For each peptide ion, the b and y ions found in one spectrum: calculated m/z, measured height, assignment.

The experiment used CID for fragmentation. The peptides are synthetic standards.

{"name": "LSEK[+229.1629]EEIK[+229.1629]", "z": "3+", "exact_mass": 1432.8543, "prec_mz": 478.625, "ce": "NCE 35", "moz": [201.123,245.184,309.705,330.166,344.216,374.226,376.276,408.737,489.360,529.800,552.855,617.376,618.402,660.892,687.424,747.445,816.466,945.509], "int": [6,3,1,9,16,2,100,24,95,25,22,25,32,7,6,10,3,2], "assignment": ["b2","y2^2","y3^2","b3","b4^2","y4^2","y1","b5^2","y2","b7^2","y5^2","y6^2","y3","y7^2","b4","y4","b5","b6"]}

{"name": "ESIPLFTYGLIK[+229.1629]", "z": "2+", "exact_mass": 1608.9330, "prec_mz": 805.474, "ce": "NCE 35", "moz": [376.276,489.360,535.826,540.303,602.444,640.894,659.465,687.371,697.436,788.419,822.529,923.576,951.482,1008.504,1070.645,1121.588,1183.729,1234.672,1280.782], "int": [34,16,2,4,5,100,16,4,11,23,9,14,4,2,10,3,2,7,11], "assignment": ["y1","y2","y7^2","b5","y3","y9^2","y4","b6","y10^2","b7","y5","y6","b8","b9","y7","b10","y8","b11","y9"]}

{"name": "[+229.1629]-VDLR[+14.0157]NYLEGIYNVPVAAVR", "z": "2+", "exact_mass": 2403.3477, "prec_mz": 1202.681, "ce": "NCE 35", "moz": [444.266,612.383,711.451,825.494,847.459,896.993,924.510,981.052,988.557,1030.573,1038.565,1066.091,1101.641,1115.625,1117.657,1158.663,1246.699,1287.706,1400.790,1563.853,1677.896,1693.911,1792.979], "int": [3,4,1,1,6,4,2,100,3,2,3,1,1,2,1,15,7,2,2,2,3,1,2], "assignment": ["b2","y6","y7","y8","b12^2","b13^2","y16^2","y17^2","y9","b16^2","y18^2","b17^2","y10","b18^2","b7","y11","b8","y12","y13","y14","y15","b12","b13"]}

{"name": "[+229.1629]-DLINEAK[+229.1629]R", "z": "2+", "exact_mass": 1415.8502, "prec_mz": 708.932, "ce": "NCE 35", "moz": [345.197,423.753,458.281,480.295,532.377,536.837,571.365,603.414,621.877,685.408,732.457,814.451,846.500,885.488,959.584,1072.668,1242.746], "int": [11,1,8,2,3,100,8,13,11,7,3,11,10,2,7,10,9], "assignment": ["b1","y5^2","b2","y6^2","y2","y7^2","b3","y3","b7^2","b4","y4","b5","y5","b6","y6","y7","b7"]}

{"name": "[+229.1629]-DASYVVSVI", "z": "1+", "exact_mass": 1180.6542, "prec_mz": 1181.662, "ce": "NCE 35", "moz": [345.197,416.234,417.271,503.266,666.330,765.398,766.435,837.472,864.466,951.498,1050.567], "int": [2,5,1,16,38,65,100,9,69,27,10], "assignment": ["b1","b2","y4","b3","b4","b5","y7","y8","b6","b7","b8"]}

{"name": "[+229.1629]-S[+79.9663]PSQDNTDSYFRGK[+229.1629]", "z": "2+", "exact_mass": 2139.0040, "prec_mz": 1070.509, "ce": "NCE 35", "moz": [376.276,397.169,433.297,494.221,551.298,581.253,589.398,601.822,658.843,709.312,716.357,736.467,780.386,823.902,824.339,854.364,872.429,882.875,899.530,938.382,986.562,1039.429,1101.589,1154.456,1202.637,1241.488,1316.680,1404.552,1431.707,1559.765,1646.797,1707.721,1743.850,1764.743], "int": [34,11,6,2,2,5,9,11,9,11,5,7,8,12,41,14,43,100,18,20,79,62,5,35,7,2,55,3,8,3,2,4,26,5], "assignment": ["y1","b1","y2","b2","y7^2","b3","y3","y8^2","y9^2","b4","y10^2","y4","y11^2","y12^2","b5","b12^2","y13^2","b13^2","y5","b6","y6","b7","y7","b8","y8","b9","y9","b10","y10","y11","y12","b12","y13","b13"]}

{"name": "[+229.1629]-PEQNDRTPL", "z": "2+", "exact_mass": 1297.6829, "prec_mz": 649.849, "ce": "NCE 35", "moz": [229.155,330.202,422.220,456.266,485.251,486.303,535.775,584.324,601.330,698.367,715.373,813.394,843.432,969.495,972.474,1070.543], "int": [12,5,5,36,67,83,53,100,16,9,10,98,22,5,3,17], "assignment": ["y2","y3","y7^2","b2","b6^2","y4","b7^2","b3","y5","b4","y6","b5","y7","b6","y8","b7"]}

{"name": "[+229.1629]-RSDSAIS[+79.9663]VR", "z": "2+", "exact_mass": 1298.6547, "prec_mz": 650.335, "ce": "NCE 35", "moz": [274.187,373.703,386.271,414.187,430.245,441.186,457.703,473.303,513.745,554.270,563.279,588.330,625.307,675.362,712.339,746.399,827.366,859.484,914.398,1026.482,1125.550], "int": [18,1,15,2,2,6,2,5,2,5,4,100,6,2,50,4,4,12,6,2,6], "assignment": ["y2","b5^2","b1","y7^2","b6^2","y3","y8^2","b2","b7^2","y4","b8^2","b3","y5","b4","y6","b5","y7","b6","y8","b7","b8"]}

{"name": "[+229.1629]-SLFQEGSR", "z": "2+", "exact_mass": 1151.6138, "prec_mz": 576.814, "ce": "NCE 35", "moz": [175.119,262.151,288.640,317.202,319.172,430.286,448.215,705.413,723.342,834.456,836.426,891.477,978.509], "int": [10,2,1,22,78,45,8,48,29,100,26,19,24], "assignment": ["y1","y2","y5^2","b1","y3","b2","y4","b4","y6","b5","y7","b6","b7"]}